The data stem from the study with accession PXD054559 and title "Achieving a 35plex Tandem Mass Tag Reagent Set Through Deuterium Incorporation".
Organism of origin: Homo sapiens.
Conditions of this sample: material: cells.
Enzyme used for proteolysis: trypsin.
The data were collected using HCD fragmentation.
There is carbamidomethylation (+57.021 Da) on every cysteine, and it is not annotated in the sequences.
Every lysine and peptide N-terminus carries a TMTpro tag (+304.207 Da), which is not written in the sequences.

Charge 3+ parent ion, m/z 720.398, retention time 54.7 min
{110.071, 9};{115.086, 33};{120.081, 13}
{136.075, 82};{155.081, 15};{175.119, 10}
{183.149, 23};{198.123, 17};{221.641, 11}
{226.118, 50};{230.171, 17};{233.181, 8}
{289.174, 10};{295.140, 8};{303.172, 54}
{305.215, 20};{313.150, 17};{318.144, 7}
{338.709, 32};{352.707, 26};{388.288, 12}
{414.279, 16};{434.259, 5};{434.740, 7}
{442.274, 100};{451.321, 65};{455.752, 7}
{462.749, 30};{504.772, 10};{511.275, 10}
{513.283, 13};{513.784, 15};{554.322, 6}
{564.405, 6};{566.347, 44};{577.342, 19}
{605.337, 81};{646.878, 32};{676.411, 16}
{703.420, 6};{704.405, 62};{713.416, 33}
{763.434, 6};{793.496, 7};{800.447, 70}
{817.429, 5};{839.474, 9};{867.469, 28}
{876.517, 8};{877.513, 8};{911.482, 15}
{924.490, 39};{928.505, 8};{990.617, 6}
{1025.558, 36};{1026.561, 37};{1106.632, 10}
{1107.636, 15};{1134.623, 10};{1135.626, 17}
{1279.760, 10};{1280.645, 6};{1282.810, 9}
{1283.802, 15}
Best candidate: HYVYGPLPQSFDK (prob. 99%)
Share of listed intensity explained: 78% | Bond coverage: 12 of 12 | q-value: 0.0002
Explained peaks: 451.321 (y1), 566.347 (y2), 713.416 (y3), 800.447 (y4), 928.505 (y5), 1025.558 (y6), 513.283 (y6^2+), 442.274 (b1), 221.641 (b1^2+), 605.337 (b2), 303.172 (b2^2+), 704.405 (b3), 352.707 (b3^2+), 867.469 (b4), 924.490 (b5), 462.749 (b5^2+), 511.275 (b6^2+), 1134.623 (b7), 911.482 (y5-NH3), 455.752 (y5-H2O^2+), 504.772 (y6-NH3^2+), 414.279 (a1), 577.342 (a2), 676.411 (a3), 839.474 (a4), 1106.632 (a7), 155.081 (int. GP), 198.123 (int. PQ-CO), 226.118 (int. PQ), 295.140 (int. PQS-H2O), 313.150 (int. PQS), 318.144 (int. YGP), 110.071 (imm H), 120.081 (imm F), 136.075 (imm Y), 305.215 (cleaved tag), 513.784 (y6^2+ M+1), 1026.561 (y6 M+1)